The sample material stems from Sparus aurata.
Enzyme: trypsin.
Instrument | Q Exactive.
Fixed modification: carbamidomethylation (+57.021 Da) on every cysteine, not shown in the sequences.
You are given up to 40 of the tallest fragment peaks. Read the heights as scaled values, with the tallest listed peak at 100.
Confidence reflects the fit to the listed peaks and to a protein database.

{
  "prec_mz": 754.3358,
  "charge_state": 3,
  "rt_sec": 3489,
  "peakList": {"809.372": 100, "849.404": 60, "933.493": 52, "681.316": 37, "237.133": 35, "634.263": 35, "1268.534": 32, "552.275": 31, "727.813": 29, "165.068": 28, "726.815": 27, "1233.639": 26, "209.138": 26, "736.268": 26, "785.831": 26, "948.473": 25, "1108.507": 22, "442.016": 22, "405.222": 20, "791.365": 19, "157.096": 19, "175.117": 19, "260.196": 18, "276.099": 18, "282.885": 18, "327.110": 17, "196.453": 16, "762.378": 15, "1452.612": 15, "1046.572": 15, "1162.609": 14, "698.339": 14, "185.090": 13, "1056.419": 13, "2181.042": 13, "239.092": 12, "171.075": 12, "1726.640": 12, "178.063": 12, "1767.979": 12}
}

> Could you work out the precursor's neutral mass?
Result 2259.986 Da; calc: (m/z − 1.00728) × 3.

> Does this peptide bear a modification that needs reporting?
No modification to report.

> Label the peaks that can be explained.
  260.20 y2 +LK
  762.38 y6
  849.40 y7 +S
  948.47 y8 +V
  1108.51 y9 +C
  1268.53 y10 +C
  1452.61 y12 +PS
  726.82 y12++
  237.13 b2 +HV
  552.28 b5 +SVE
  681.32 b6 +E
  809.37 b7 +Q
  405.22 b4-H2O
  791.37 b7-H2O
  209.14 a2
  157.10 internal PS-CO
  185.09 internal PS

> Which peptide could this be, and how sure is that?
HVSVEEQPSCCVSCQDVLK
Est. probability: 99%

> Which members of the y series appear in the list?
y2, y6, y7, y8, y9, y10 and y12.